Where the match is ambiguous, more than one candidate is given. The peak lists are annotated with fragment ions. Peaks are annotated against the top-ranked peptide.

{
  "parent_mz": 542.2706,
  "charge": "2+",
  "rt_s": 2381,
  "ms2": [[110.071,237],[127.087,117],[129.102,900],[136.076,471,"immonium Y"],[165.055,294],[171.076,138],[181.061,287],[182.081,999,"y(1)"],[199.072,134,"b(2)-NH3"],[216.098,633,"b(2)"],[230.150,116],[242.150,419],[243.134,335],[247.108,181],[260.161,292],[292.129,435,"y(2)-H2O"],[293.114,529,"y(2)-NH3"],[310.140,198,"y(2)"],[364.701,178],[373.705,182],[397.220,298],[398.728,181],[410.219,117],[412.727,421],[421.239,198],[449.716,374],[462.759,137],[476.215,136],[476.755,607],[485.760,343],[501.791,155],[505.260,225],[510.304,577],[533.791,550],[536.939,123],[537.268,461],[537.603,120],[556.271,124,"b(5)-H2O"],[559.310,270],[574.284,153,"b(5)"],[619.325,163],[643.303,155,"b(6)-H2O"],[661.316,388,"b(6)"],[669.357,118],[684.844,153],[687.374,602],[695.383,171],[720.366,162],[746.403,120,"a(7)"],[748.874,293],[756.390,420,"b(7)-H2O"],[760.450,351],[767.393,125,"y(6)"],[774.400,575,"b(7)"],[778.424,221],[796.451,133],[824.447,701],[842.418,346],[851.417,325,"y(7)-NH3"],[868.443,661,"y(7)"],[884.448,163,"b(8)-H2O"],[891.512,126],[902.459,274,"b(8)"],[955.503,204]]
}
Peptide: SQTKESLQY - near certain
Formula: C46H74N12O18
Theoretical neutral mass: 1082.5244 Da
Precursor mass error: +2.1 ppm
Matched intensity: 35%
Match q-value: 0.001
From protein: E3 ubiquitin-protein ligase TRIP12 (TRIP12, Q14669)
Position in protein: 1767-1775
Taxon: Homo sapiens
Neutral mass: 1082.527 Da
Order not shown by the fragments: S1-Q2, K4-E5

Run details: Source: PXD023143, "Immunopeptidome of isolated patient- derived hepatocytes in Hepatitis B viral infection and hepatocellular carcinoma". The origin of the sample is Homo sapiens. Sample details: extract: HLA-I bound peptides (immunoprecipitation). Enzyme: none (no digestion step). Data were collected with HCD fragmentation on Orbitrap Fusion Lumos.